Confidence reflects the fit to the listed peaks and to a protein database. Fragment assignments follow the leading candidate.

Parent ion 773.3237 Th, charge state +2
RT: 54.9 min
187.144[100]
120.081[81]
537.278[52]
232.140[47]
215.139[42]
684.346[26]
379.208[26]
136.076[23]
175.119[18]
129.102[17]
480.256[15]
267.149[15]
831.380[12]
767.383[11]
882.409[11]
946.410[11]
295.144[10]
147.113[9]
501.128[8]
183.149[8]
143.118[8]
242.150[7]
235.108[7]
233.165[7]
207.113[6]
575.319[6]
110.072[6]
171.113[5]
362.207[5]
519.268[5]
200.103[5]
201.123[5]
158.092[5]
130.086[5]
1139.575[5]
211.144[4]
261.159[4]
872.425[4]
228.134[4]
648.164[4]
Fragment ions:
y1	175.119
y2	232.140
y3	379.208
y4	480.256
y5	537.278
y6	684.346
y7	831.380
y8	946.410
b2	215.139
b3	362.207
y1-NH3	158.092
y5-H2O	519.268
y7-CH4SO	767.383
y8-CH4SO	882.409
a2	187.144
int. FS-CO	207.113
int. LF-CO	233.165
int. FS	235.108
int. LF	261.159
int. FSC[Trioxidation]D	501.128
imm. F	120.081
Proposed peptide: TLFSC[Trioxidation]DM[Oxidation]FGTFGR
Match probability: 0.85
Mods: trioxidation on C5 and oxidation on M7 | Molecular formula: C66H96N16O23S2 | Intensity explained: 77% | Bonds covered: 10 of 12 | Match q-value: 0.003 | Protein: Beta-lactamase domain protein (Cthe_1485, A3DFI5) | Taxon: Acetivibrio thermocellus | Measured neutral mass: 1544.633 Da | Order not fixed by the main ion series: T1-L2, S4-C5

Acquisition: Conditions of this sample: organism: SEM1b microbial consortium (Ruminiclostridium thermocellum, Coprothermobacter proteolyticus, Methanothermobacter thermautotrophicus and others); material: cells from culture; medium: spruce cellulose medium; time: 23 h. Peptides were produced with trypsin as the protease. Instrument used: Q Exactive. Fragmentation used: HCD.